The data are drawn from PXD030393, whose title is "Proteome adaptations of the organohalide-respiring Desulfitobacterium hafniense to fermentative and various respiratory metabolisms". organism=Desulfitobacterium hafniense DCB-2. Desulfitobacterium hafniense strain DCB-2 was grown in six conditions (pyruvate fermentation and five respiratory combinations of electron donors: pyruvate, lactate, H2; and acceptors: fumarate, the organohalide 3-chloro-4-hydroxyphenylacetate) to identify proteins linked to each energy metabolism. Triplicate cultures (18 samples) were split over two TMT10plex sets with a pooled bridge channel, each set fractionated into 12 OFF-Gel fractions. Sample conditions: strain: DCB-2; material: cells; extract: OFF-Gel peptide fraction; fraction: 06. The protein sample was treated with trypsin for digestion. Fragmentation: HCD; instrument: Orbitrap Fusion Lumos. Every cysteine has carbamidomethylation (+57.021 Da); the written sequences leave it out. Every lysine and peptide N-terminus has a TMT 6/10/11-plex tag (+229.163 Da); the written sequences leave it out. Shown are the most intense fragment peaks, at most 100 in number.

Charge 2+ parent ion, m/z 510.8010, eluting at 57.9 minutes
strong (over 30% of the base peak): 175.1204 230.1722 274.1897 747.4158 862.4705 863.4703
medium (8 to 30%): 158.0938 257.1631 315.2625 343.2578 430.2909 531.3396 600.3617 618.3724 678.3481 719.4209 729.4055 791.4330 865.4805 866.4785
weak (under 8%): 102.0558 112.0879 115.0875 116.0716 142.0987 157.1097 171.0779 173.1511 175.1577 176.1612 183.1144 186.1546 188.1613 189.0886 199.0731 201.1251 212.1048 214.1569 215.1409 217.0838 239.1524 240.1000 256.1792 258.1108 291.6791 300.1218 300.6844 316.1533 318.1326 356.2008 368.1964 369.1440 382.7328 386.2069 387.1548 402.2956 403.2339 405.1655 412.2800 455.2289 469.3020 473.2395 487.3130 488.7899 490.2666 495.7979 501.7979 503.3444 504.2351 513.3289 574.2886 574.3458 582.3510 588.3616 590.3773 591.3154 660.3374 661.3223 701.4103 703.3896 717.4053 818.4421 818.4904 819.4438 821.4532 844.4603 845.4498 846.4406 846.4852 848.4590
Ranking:
1. LSTSEVR (high, 99%)
Modified residues: only the fixed ones
Calculated monoisotopic mass: 1019.5814 Da
Precursor error: +5.9 ppm
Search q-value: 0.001
Protein match: Translation initiation factor IF-2 (infB, Q24UI6)
Position in protein: 793-799
Measured neutral mass: 1019.587 Da
Ion assignments: 102.06: Imm-E, 112.09: Imm-R-NH3, 157.11: y1-H2O, 158.09: y1-NH3, 171.08: internal ST-H2O, 175.12: y1, 189.09: internal ST, 199.07: internal SE-H2O, 217.08: internal SE, 230.17: cleaved tag, 256.18: y2-H2O, 257.16: y2-NH3, 274.19: y2, 300.12: internal TSE-H2O, 315.26: a1, 316.15: internal SEV, 318.13: internal TSE, 343.26: b1, 386.21: y3-NH3, 402.30: a2, 403.23: y3, 405.17: internal STSE, 412.28: b2-H2O, 430.29: b2, 473.24: y4-NH3, 490.27: y4, 501.80: parent-H2O^2, 503.34: a3, 513.33: b3-H2O, 531.34: b3, 574.29: y5-NH3, 590.38: a4, 591.32: y5, 600.36: b4-H2O, 618.37: b4, 660.34: y6-H2O, 661.32: y6-NH3, 678.35: y6, 719.42: a5, 729.41: b5-H2O, 747.42: b5, 818.49: a6, 846.49: b6